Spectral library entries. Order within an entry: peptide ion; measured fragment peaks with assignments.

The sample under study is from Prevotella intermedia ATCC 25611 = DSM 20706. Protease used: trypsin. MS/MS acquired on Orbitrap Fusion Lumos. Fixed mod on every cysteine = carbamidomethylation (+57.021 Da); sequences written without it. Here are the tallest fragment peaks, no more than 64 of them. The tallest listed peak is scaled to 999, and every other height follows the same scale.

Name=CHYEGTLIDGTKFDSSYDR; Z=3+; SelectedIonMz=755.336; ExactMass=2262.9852
|| m/z || relative abundance || annotation ||
|| 110.07 || 160 || imm(H) ||
|| 120.08 || 47 || imm(F) ||
|| 129.10 || 535 ||  ||
|| 136.08 || 98 || imm(Y) ||
|| 147.11 || 52 ||  ||
|| 175.12 || 343 || y1 ||
|| 207.09 || 62 ||  ||
|| 225.08 || 47 ||  ||
|| 229.12 || 53 || internal ID ||
|| 230.15 || 64 || internal TK ||
|| 253.08 || 159 ||  ||
|| 254.15 || 87 ||  ||
|| 265.12 || 45 || internal YE-CO ||
|| 267.11 || 70 ||  ||
|| 270.10 || 160 || a2 ||
|| 280.09 || 48 || b2-H2O ||
|| 281.07 || 392 ||  ||
|| 288.12 || 66 || internal EGT ||
|| 293.11 || 67 || internal YE ||
|| 298.10 || 999 || b2 ||
|| 301.13 || 47 || internal HY ||
|| 383.19 || 70 ||  ||
|| 401.20 || 49 || internal EGTL ||
|| 433.17 || 61 ||  ||
|| 451.18 || 56 || internal YEGT ||
|| 461.16 || 298 || b3 ||
|| 509.24 || 141 || y8²⁺ ||
|| 540.24 || 54 || y4 ||
|| 546.26 || 45 ||  ||
|| 579.26 || 50 || y10-H2O²⁺ ||
|| 588.27 || 172 || y10²⁺ ||
|| 590.20 || 115 || b4 ||
|| 627.27 || 543 || y5 ||
|| 645.78 || 97 || y11²⁺ ||
|| 701.99 || 129 || y18³⁺ ||
|| 702.33 || 219 || y12²⁺ ||
|| 713.24 || 43 ||  ||
|| 730.26 || 157 || b6-H2O ||
|| 742.30 || 427 || y6 ||
|| 748.27 || 173 || b6 ||
|| 749.33 || 85 || p-H2O³⁺ ||
|| 749.66 || 138 || p-NH3³⁺ ||
|| 758.87 || 75 || y13²⁺ ||
|| 833.36 || 46 || a7 ||
|| 837.90 || 157 || y15²⁺ ||
|| 843.34 || 155 || b7-H2O ||
|| 861.36 || 208 || b7 ||
|| 889.37 || 908 || y7 ||
|| 893.42 || 70 || y16-H2O²⁺ ||
|| 902.42 || 126 || y16²⁺ ||
|| 974.44 || 80 || b8 ||
|| 975.44 || 98 || y17-NH3²⁺ ||
|| 983.95 || 381 || y17²⁺ ||
|| 1017.46 || 246 || y8 ||
|| 1089.47 || 89 || b9 ||
|| 1118.51 || 88 || y9 ||
|| 1175.53 || 372 || y10 ||
|| 1229.53 || 50 || b11-H2O ||
|| 1247.54 || 43 || b11 ||
|| 1272.55 || 67 || y11-H2O ||
|| 1273.54 || 71 || y11-NH3 ||
|| 1290.56 || 467 || y11 ||
|| 1403.64 || 202 || y12 ||
|| 1516.72 || 45 || y13 ||
//
Match confidence: almost certain, 99%

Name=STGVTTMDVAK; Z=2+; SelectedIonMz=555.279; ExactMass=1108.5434
|| m/z || relative abundance || annotation ||
|| 84.08 || 322 || imm(K-NH3) ||
|| 86.10 || 344 ||  ||
|| 102.06 || 75 ||  ||
|| 110.07 || 216 ||  ||
|| 116.07 || 290 ||  ||
|| 120.08 || 188 ||  ||
|| 124.04 || 77 ||  ||
|| 129.10 || 54 ||  ||
|| 129.10 || 999 || y1-H2O ||
|| 130.09 || 176 || y1-NH3 ||
|| 136.08 || 408 ||  ||
|| 140.07 || 80 ||  ||
|| 143.08 || 198 ||  ||
|| 143.12 || 84 ||  ||
|| 147.11 || 368 || y1 ||
|| 157.10 || 60 ||  ||
|| 157.13 || 72 ||  ||
|| 161.09 || 302 || a2 ||
|| 169.13 || 54 ||  ||
|| 171.08 || 139 || b2-H2O ||
|| 173.13 || 138 ||  ||
|| 175.12 || 182 ||  ||
|| 185.09 || 69 ||  ||
|| 189.09 || 236 || b2 ||
|| 201.12 || 146 || y2-NH3 ||
|| 203.10 || 93 ||  ||
|| 205.07 || 67 ||  ||
|| 207.11 || 177 ||  ||
|| 213.09 || 72 ||  ||
|| 218.15 || 116 || y2 ||
|| 226.12 || 96 ||  ||
|| 228.10 || 318 || b3-H2O ||
|| 233.13 || 69 ||  ||
|| 235.11 || 67 ||  ||
|| 244.17 || 65 ||  ||
|| 246.11 || 153 || b3 ||
|| 249.16 || 80 ||  ||
|| 258.15 || 71 || internal TGV ||
|| 299.17 || 73 ||  ||
|| 317.18 || 148 ||  ||
|| 317.22 || 106 || y3 ||
|| 333.18 || 72 ||  ||
|| 355.21 || 103 ||  ||
|| 382.15 || 77 ||  ||
|| 432.25 || 93 || y4 ||
|| 449.17 || 113 || internal TTMD ||
|| 487.27 || 69 ||  ||
|| 530.23 || 57 ||  ||
|| 546.28 || 72 || p-H2O²⁺ ||
|| 563.29 || 120 || y5 ||
|| 616.30 || 467 ||  ||
|| 664.34 || 183 || y6 ||
|| 675.39 || 65 ||  ||
|| 729.38 || 175 ||  ||
|| 765.39 || 620 || y7 ||
|| 790.42 || 81 ||  ||
|| 816.47 || 117 ||  ||
|| 831.48 || 57 ||  ||
|| 864.46 || 85 || y8 ||
|| 876.42 || 83 ||  ||
|| 877.45 || 95 ||  ||
|| 921.48 || 406 || y9 ||
|| 930.55 || 56 ||  ||
|| 979.54 || 110 ||  ||
//
Match confidence: almost certain, 99%

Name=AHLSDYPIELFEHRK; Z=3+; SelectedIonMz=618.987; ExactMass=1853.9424
|| m/z || relative abundance || annotation ||
|| 110.07 || 245 || imm(H) ||
|| 120.08 || 216 || imm(F) ||
|| 129.10 || 299 || y1-H2O ||
|| 130.09 || 90 || y1-NH3 ||
|| 136.08 || 412 || imm(Y) ||
|| 136.09 || 81 ||  ||
|| 147.11 || 143 || y1 ||
|| 157.13 || 67 ||  ||
|| 166.06 || 146 ||  ||
|| 171.11 || 80 ||  ||
|| 175.12 || 108 ||  ||
|| 181.11 || 194 || a2 ||
|| 183.15 || 187 || internal PI-CO ||
|| 192.08 || 250 ||  ||
|| 201.12 || 131 || internal LS ||
|| 209.10 || 961 || b2 ||
|| 211.14 || 112 || internal PI ||
|| 223.16 || 66 || internal HL-CO ||
|| 229.12 || 86 ||  ||
|| 251.15 || 75 || internal HL ||
|| 260.20 || 61 ||  ||
|| 261.12 || 102 || internal YP ||
|| 303.21 || 64 || y2 ||
|| 316.15 || 168 || internal LSD ||
|| 322.19 || 285 || b3 ||
|| 330.16 || 75 ||  ||
|| 340.19 || 126 || internal PIE ||
|| 358.70 || 84 || y5²⁺ ||
|| 360.20 || 69 ||  ||
|| 392.68 || 107 || b7²⁺ ||
|| 415.24 || 92 || y6²⁺ ||
|| 440.27 || 354 || y3 ||
|| 451.22 || 62 ||  ||
|| 479.76 || 92 || y7²⁺ ||
|| 524.25 || 158 || b5 ||
|| 536.81 || 175 ||  ||
|| 569.32 || 335 || y4 ||
|| 584.83 || 412 || y9²⁺ ||
|| 588.29 || 106 ||  ||
|| 595.31 || 100 || y14³⁺ ||
|| 595.64 || 120 || y14³⁺ iso1 ||
|| 616.27 || 119 ||  ||
|| 632.36 || 69 ||  ||
|| 659.31 || 143 || a6 ||
|| 666.36 || 222 || y10²⁺ ||
|| 669.30 || 63 || b6-H2O ||
|| 687.31 || 999 || b6 ||
|| 716.38 || 574 || y5 ||
|| 749.40 || 61 ||  ||
|| 764.40 || 63 ||  ||
|| 767.39 || 244 || y12²⁺ ||
|| 767.89 || 360 || y12²⁺ iso1 ||
|| 823.93 || 260 || y13²⁺ ||
|| 824.43 || 316 || y13²⁺ iso1 ||
|| 829.47 || 428 || y6 ||
|| 862.48 || 103 ||  ||
|| 897.44 || 124 || b8 ||
|| 940.50 || 105 || y7-H2O ||
|| 958.51 || 578 || y7 ||
|| 975.57 || 91 ||  ||
|| 1026.49 || 129 || b9 ||
|| 1040.55 || 62 ||  ||
|| 1071.59 || 185 || y8 ||
|| 1168.65 || 384 || y9 ||
//
Match confidence: almost certain, 99%

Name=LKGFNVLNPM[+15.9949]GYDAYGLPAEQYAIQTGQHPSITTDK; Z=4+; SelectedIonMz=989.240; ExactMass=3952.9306
|| m/z || relative abundance || annotation ||
|| 120.08 || 119 || imm(F) ||
|| 129.10 || 320 || y1-H2O ||
|| 136.08 || 430 || imm(Y) ||
|| 141.10 || 160 || b3-H2O²⁺ ||
|| 147.11 || 129 || y1 ||
|| 169.10 || 277 || internal PA ||
|| 178.24 || 206 ||  ||
|| 245.09 || 177 || internal PM[+15.9949] ||
|| 262.14 || 90 || y2 ||
|| 292.13 || 122 || internal QY ||
|| 298.14 || 366 || internal PAE ||
|| 299.14 || 97 ||  ||
|| 315.17 || 92 ||  ||
|| 319.14 || 148 || internal GFN ||
|| 329.15 || 90 || internal AEQ ||
|| 363.19 || 111 || y3 ||
|| 418.21 || 164 || internal GFNV ||
|| 426.20 || 420 || internal PAEQ ||
|| 437.19 || 153 ||  ||
|| 464.24 || 205 || y4 ||
|| 465.18 || 103 || internal PM[+15.9949]GY ||
|| 561.27 || 108 ||  ||
|| 571.26 || 99 ||  ||
|| 580.21 || 351 || internal PM[+15.9949]GYD ||
|| 589.26 || 215 || internal PAEQY ||
|| 632.31 || 95 ||  ||
|| 641.82 || 92 ||  ||
|| 648.32 || 102 || y12-NH3²⁺ ||
|| 651.24 || 101 || internal PM[+15.9949]GYDA ||
|| 659.39 || 178 || b6 ||
|| 660.30 || 326 || internal PAEQYA ||
|| 694.36 || 110 ||  ||
|| 695.68 || 237 || y19³⁺ ||
|| 713.37 || 89 || y13²⁺ ||
|| 733.36 || 133 || b13²⁺ ||
|| 761.41 || 999 || y7 ||
|| 769.38 || 99 ||  ||
|| 772.47 || 126 || b7 ||
|| 830.41 || 102 ||  ||
|| 885.94 || 92 || y16-NH3²⁺ ||
|| 886.44 || 112 || y16-NH3²⁺ iso1 ||
|| 886.52 || 419 || b8 ||
|| 894.96 || 114 ||  ||
|| 898.46 || 251 || y8 ||
|| 901.45 || 159 ||  ||
|| 958.97 || 89 || y17²⁺ ||
|| 970.46 || 108 ||  ||
|| 994.99 || 93 ||  ||
|| 1034.51 || 221 || y19-NH3²⁺ ||
|| 1043.02 || 803 || y19²⁺ ||
|| 1083.54 || 311 || y10 ||
|| 1100.06 || 100 ||  ||
|| 1128.07 || 149 || y21²⁺ ||
|| 1128.57 || 273 || y21²⁺ iso1 ||
|| 1184.59 || 360 || y11 ||
|| 1210.11 || 97 ||  ||
|| 1295.63 || 322 || y12-NH3 ||
|| 1297.63 || 140 ||  ||
|| 1312.65 || 341 || y12 ||
|| 1324.63 || 151 ||  ||
|| 1425.74 || 282 || y13 ||
|| 1466.72 || 103 ||  ||
|| 1496.77 || 286 || y14 ||
|| 1659.84 || 154 || y15 ||
//
Match confidence: almost certain, 99%

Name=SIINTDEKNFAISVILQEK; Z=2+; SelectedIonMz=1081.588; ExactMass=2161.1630
|| m/z || relative abundance || annotation ||
|| 120.08 || 115 || imm(F) ||
|| 129.10 || 369 || y1-H2O ||
|| 130.09 || 123 || y1-NH3 ||
|| 147.11 || 217 || y1 ||
|| 173.13 || 715 || a2 ||
|| 175.12 || 208 ||  ||
|| 201.12 || 999 || b2 ||
|| 216.10 || 237 || internal NT ||
|| 228.13 || 298 || internal IN ||
|| 240.13 || 213 ||  ||
|| 242.15 || 246 || internal LQ ||
|| 258.11 || 141 || internal QE ||
|| 258.14 || 434 || y2-H2O ||
|| 272.17 || 146 ||  ||
|| 276.15 || 358 || y2 ||
|| 300.19 || 215 || internal ISV ||
|| 314.21 || 274 || b3 ||
|| 329.18 || 110 || internal INT ||
|| 333.16 || 137 || internal NFA ||
|| 353.22 || 92 ||  ||
|| 368.19 || 108 ||  ||
|| 369.22 || 102 ||  ||
|| 371.19 || 126 || internal LQE ||
|| 386.20 || 424 || y3-H2O ||
|| 387.19 || 590 || y3-NH3 ||
|| 404.21 || 327 || y3 ||
|| 413.28 || 96 || internal ISVI ||
|| 428.25 || 119 || b4 ||
|| 444.21 || 111 || internal INTD ||
|| 455.20 || 127 ||  ||
|| 460.17 || 225 || internal NTDE ||
|| 517.30 || 939 || y4 ||
|| 529.30 || 97 || b5 ||
|| 608.30 || 99 || b11-H2O²⁺ ||
|| 614.33 || 95 ||  ||
|| 617.31 || 102 || b11²⁺ ||
|| 630.38 || 494 || y5 ||
|| 644.32 || 122 || b6 ||
|| 708.36 || 173 || b13-H2O²⁺ ||
|| 729.45 || 209 || y6 ||
|| 760.43 || 141 ||  ||
|| 773.37 || 130 || b7 ||
|| 816.48 || 716 || y7 ||
|| 923.47 || 112 ||  ||
|| 925.48 || 110 ||  ||
|| 929.56 || 243 || y8 ||
|| 981.53 || 139 || y17²⁺ ||
|| 982.03 || 201 || y17²⁺ iso1 ||
|| 998.48 || 98 || b9-NH3 ||
|| 1000.60 || 347 || y9 ||
|| 1015.50 || 224 || b9 ||
|| 1033.49 || 138 ||  ||
|| 1073.07 || 162 || p-NH3²⁺ ||
|| 1147.67 || 174 || y10 ||
|| 1162.57 || 177 || b10 ||
|| 1216.58 || 92 || b11-NH3 ||
|| 1233.60 || 271 || b11 ||
|| 1261.71 || 343 || y11 ||
|| 1346.68 || 140 || b12 ||
|| 1389.80 || 155 || y12 ||
|| 1415.70 || 130 || b13-H2O ||
|| 1518.85 || 106 || y13 ||
|| 1519.84 || 115 || y13 iso1 ||
|| 1633.87 || 154 || y14 ||
//
Match confidence: almost certain, 99%